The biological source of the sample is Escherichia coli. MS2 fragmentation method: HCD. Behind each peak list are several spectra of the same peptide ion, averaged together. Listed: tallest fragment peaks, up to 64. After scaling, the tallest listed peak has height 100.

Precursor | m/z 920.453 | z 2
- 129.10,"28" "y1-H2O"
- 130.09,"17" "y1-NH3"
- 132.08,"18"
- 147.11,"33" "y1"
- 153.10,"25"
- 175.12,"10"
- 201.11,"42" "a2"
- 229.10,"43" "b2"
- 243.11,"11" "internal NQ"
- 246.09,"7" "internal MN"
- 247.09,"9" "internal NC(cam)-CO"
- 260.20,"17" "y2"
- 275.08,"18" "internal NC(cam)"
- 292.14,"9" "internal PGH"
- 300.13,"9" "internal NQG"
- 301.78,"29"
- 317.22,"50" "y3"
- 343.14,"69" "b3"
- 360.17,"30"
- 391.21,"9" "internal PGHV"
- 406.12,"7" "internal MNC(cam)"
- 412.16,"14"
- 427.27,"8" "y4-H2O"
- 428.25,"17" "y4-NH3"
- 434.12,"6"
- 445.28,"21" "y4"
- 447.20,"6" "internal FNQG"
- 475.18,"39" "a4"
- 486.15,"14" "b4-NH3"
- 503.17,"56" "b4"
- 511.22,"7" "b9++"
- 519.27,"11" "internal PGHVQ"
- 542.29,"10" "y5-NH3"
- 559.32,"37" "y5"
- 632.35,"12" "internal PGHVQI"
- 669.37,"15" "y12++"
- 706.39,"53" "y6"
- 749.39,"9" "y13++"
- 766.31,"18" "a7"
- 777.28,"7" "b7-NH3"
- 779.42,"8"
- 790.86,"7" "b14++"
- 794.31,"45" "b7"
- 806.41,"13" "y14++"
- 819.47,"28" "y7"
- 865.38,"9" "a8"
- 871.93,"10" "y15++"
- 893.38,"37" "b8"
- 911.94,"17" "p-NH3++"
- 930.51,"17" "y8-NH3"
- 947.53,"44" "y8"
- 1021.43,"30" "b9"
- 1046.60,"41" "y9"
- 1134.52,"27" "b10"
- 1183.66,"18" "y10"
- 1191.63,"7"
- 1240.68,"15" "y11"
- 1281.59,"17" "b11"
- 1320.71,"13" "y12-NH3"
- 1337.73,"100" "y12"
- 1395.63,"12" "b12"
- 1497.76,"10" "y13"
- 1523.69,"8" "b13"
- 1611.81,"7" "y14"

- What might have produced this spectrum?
  PMNC(cam)PGHVQIFNQGLK
Estimated confidence: confident
Not ruled out: none found

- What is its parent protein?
  Threonine--tRNA ligase (thrS, P0A8M3), residues 331 to 346.

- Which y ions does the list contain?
  y1, y2, y3, y4, y5, y6, y7, y8, y9, y10, y11, y12, y13, y14 and y15.